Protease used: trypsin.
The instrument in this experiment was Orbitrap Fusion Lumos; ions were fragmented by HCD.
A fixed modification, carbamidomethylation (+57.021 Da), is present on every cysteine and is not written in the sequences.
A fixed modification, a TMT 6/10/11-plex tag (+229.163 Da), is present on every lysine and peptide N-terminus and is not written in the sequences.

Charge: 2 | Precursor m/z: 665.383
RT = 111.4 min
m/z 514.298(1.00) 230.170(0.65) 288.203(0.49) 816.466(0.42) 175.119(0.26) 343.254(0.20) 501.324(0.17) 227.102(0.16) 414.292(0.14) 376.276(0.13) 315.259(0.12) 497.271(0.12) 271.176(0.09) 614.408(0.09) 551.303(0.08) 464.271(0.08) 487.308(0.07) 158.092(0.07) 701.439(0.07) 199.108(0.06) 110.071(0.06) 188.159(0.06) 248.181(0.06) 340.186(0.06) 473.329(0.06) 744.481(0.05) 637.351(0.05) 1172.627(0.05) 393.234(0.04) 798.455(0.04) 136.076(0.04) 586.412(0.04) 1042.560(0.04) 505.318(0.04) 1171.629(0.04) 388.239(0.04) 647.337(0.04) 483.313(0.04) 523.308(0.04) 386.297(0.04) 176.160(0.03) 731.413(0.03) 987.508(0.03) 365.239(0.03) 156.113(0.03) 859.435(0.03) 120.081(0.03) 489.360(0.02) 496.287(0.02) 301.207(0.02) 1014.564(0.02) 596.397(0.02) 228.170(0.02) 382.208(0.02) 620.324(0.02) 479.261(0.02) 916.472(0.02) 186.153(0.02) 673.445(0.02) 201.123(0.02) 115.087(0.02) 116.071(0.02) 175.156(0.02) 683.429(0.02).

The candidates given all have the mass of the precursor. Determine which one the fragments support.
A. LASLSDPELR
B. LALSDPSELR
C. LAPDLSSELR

Option: A; peptide: LASLSDPELR. Matched ions (b and y): 12 for A, 8 for B and 7 for C.

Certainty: secure, 99%
Matched peaks: [(158.092, "y1-17"), (175.119, "y1"), (199.108, "PE-28 internal"), (201.123, "SL internal"), (227.102, "PE internal"), (230.170, "intact tag"), (271.176, "y2-17"), (288.203, "y2"), (315.259, "a1"), (340.186, "PEL internal"), (343.254, "b1"), (386.297, "a2"), (414.292, "b2"), (473.329, "a3"), (483.313, "b3-18"), (496.287, "y4-18"), (497.271, "y4-17"), (501.324, "b3"), (514.298, "y4"), (586.412, "a4"), (596.397, "b4-18"), (614.408, "b4"), (673.445, "a5"), (683.429, "b5-18"), (701.439, "b5"), (798.455, "b6-18"), (816.466, "b6"), (916.472, "y8"), (987.508, "y9"), (1014.564, "a8"), (1042.560, "b8")]